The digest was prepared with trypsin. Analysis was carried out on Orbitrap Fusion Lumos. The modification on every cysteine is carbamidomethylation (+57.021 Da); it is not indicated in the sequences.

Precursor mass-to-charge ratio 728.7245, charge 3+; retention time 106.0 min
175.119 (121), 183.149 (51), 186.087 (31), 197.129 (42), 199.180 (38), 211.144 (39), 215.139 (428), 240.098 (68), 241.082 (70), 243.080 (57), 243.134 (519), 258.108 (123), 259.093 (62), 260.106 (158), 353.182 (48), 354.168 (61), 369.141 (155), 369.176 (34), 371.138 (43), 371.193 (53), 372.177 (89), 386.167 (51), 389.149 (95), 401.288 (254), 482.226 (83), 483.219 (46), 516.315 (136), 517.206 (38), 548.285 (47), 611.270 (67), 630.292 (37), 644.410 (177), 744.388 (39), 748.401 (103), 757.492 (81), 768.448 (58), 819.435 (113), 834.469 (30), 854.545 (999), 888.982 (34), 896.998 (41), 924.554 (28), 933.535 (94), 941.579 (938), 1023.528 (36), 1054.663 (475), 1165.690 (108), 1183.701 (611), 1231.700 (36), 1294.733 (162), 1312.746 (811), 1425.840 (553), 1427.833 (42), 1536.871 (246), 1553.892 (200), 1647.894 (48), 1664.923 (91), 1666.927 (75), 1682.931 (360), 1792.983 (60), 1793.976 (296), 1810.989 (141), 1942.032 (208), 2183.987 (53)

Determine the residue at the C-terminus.
Residue: arginine (R).

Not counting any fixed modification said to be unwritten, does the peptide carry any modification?
No, none.

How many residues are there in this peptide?
The peptide is 18 residues long.

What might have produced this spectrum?
LEMQEQLEELSPIKDLLR
Confidence in the match: secure
Competing matches: nothing close

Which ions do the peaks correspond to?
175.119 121 y(1)
183.149 51 PI-CO internal
186.087 31 ?
197.129 42 ?
199.180 38 ?
211.144 39 PI internal
215.139 428 a(2)
240.098 68 QE-H2O internal
241.082 70 EE-H2O internal
243.080 57 ?
243.134 519 b(2)
258.108 123 QE internal
259.093 62 EE internal
260.106 158 MQ internal
353.182 48 EQL-H2O internal
354.168 61 LEE-H2O internal
369.141 155 ?
369.176 34 ?
371.138 43 EMQ-H2O internal
371.193 53 EQL internal
372.177 89 LEE internal
386.167 51 QEQ internal
389.149 95 EMQ internal
401.288 254 y(3)
482.226 83 ?
483.219 46 ?
516.315 136 y(4)
517.206 38 MQEQ internal
548.285 47 ?
611.270 67 ?
630.292 37 ?
644.410 177 y(5)
744.388 39 ?
748.401 103 ?
757.492 81 y(6)
768.448 58 y(13)-H2O++
819.435 113 ?
834.469 30 ?
854.545 999 y(7)
888.982 34 ?
896.998 41 y(15)-H2O++
924.554 28 y(8)-NH3
933.535 94 ?
941.579 938 y(8)
1023.528 36 ?
1054.663 475 y(9)
1165.690 108 y(10)-H2O
1183.701 611 y(10)
1231.700 36 ?
1294.733 162 y(11)-H2O
1312.746 811 y(11)
1425.840 553 y(12)
1427.833 42 ?
1536.871 246 y(13)-NH3
1553.892 200 y(13)
1647.894 48 ?
1664.923 91 y(14)-H2O
1666.927 75 ?
1682.931 360 y(14)
1792.983 60 y(15)-H2O
1793.976 296 y(15)-NH3
1810.989 141 y(15)
1942.032 208 y(16)
2183.987 53 ?

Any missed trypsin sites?
1 left uncut: after K14.

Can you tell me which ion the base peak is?
The peak at m/z 854.545 comes from y(7), that is, the last 7 residues (PIKDLLR), charge 1+.

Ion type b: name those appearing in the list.
b2.